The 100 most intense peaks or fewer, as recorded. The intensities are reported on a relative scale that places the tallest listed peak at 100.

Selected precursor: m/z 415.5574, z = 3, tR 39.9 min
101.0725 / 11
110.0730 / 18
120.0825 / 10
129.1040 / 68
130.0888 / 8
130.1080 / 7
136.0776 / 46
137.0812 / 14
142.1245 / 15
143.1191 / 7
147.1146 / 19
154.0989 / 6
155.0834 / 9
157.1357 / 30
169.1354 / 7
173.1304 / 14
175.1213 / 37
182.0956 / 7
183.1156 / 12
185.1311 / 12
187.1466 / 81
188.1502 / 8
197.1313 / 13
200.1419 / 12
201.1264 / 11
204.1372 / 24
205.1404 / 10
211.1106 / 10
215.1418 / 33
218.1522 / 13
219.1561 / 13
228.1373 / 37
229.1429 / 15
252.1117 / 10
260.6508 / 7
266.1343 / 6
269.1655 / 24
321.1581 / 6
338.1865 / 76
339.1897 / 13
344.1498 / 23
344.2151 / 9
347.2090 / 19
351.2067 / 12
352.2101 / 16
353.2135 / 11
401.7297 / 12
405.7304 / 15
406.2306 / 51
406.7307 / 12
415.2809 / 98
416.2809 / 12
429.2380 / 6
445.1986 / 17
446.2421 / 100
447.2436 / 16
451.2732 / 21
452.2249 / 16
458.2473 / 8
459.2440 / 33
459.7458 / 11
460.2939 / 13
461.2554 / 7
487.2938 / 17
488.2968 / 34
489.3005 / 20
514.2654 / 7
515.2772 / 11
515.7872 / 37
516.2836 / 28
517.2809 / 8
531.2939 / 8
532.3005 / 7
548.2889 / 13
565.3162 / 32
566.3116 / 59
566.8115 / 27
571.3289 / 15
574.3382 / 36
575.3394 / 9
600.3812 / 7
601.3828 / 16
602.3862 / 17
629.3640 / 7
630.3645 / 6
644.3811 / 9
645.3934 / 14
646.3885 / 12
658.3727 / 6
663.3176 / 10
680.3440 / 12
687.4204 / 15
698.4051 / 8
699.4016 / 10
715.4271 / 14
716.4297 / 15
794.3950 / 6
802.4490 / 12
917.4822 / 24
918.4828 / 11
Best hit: SLHNLDNLYR
Conf.: firm, 99%
Elemental formula: C54H85N17O17
Theoretical neutral mass: 1243.6309 Da
Precursor mass error: +15.6 ppm
Matched intensity: 18%
Backbone bonds with an ion: 7 of 9
Measured neutral mass: 1243.650 Da
Order not shown by the fragments: S1-L2, L8-Y9
Fragment matches:
110.0730 → Imm-H
136.0776 → Imm-Y
173.1304 → a2
175.1213 → y1
183.1156 → b2-18
201.1264 → b2
321.1581 → y2-17
338.1865 → b3
339.1897 → b3 13C
451.2732 → y3
452.2249 → b4
548.2889 → b5-17
565.3162 → b5
663.3176 → b6-17
680.3440 → b6
794.3950 → b7
Looks chimeric with: ITLDDIKPSSR (3+, m/z 415.57): b2 215.1418, y4 446.2421, y5 574.3382, y6 687.4204, y7 802.4490, y8 917.4822

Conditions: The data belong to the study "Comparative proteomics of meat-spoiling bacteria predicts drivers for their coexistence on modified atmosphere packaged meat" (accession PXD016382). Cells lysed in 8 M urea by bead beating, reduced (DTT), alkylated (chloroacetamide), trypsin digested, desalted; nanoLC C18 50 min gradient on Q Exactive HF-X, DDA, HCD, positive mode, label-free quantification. Conditions of this sample: material: bacterial cells; medium: meat simulation medium; time: exponential growth phase. Enzymatic digestion was performed using trypsin. Run on Q Exactive HF-X, fragmented with HCD.